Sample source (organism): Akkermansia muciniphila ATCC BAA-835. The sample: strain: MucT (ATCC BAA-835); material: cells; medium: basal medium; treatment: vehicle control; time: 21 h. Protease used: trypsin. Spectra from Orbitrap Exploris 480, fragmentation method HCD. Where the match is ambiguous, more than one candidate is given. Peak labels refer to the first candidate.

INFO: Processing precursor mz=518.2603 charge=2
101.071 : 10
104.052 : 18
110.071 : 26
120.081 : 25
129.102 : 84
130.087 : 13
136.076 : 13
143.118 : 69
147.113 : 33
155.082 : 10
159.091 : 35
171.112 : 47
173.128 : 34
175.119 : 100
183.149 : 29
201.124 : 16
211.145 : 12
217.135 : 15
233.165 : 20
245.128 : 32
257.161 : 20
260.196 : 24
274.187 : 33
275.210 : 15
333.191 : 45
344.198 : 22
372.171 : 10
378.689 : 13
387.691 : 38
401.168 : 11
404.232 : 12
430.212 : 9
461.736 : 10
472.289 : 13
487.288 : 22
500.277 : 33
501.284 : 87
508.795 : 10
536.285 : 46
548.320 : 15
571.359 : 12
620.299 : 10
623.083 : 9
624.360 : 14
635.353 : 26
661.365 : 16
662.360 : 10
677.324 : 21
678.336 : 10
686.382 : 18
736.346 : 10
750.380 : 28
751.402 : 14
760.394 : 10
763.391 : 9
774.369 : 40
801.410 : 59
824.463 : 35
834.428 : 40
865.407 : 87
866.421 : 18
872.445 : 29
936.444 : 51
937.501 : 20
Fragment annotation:
175.12 → y1 +R
536.29 → y4 +TM[Oxidation]I
635.35 → y5 +V
750.38 → y6 +D
865.41 → y7 +D
936.44 → y8 +A
171.11 → b2 +VA
401.17 → b4 +DD
472.29 → y4-CH4SO
571.36 → y5-CH4SO
686.38 → y6-CH4SO
801.41 → y7-CH4SO
872.45 → y8-CH4SO
143.12 → a2
104.05 → immonium M
Best candidate: VADDVTM[Oxidation]IR [99%]
PTMs: oxidation on M7
Chemical formula: C42H74N12O16S
Calculated mass: 1034.5066 Da
Share of listed intensity explained: 36%
Backbone bonds with an ion: 6 of 8
Taxon: Akkermansia muciniphila
Observed mass: 1034.506 Da